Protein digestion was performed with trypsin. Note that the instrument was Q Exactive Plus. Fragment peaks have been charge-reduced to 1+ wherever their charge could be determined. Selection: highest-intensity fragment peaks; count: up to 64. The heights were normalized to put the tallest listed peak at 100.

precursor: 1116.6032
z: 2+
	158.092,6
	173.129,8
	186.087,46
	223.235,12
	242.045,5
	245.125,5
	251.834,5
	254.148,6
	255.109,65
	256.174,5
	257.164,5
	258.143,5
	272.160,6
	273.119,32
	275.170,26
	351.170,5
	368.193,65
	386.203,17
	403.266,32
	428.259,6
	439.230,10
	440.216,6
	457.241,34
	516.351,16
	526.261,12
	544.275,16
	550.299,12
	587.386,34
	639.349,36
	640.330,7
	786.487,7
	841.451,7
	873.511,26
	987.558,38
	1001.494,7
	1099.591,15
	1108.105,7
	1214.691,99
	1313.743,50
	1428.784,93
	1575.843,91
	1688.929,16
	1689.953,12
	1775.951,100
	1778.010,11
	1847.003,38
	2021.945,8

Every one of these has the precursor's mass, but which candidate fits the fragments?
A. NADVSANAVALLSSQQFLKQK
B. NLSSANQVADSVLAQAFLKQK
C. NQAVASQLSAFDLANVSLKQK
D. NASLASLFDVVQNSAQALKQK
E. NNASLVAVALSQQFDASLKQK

Answer: D (NASLASLFDVVQNSAQALKQK). Matching the b and y ions to the spectrum gives 5 for A, 3 for B, 3 for C, 19 for D and 4 for E.

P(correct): 0.99
Fragment assignments:
158.092  a2
186.087  b2
245.125  a3
254.148  internal-ASL-H2O
255.109  b3-H2O
258.143  y2-NH3
272.160  internal-ASL
273.119  b3
275.170  y2
368.193  b4-H2O
386.203  b4
403.266  y3
439.230  b5-H2O
440.216  b5-NH3
457.241  b5
516.351  y4
526.261  b6-H2O
544.275  b6
587.386  y5
639.349  b7-H2O
640.330  b7-NH3
786.487  y7
873.511  y8
987.558  y9
1001.494  b10-NH3
1099.591  b11-H2O
1108.105  parent-NH3++
1214.691  y11
1313.743  y12
1428.784  y13
1575.843  y14
1688.929  y15
1775.951  y16
1847.003  y17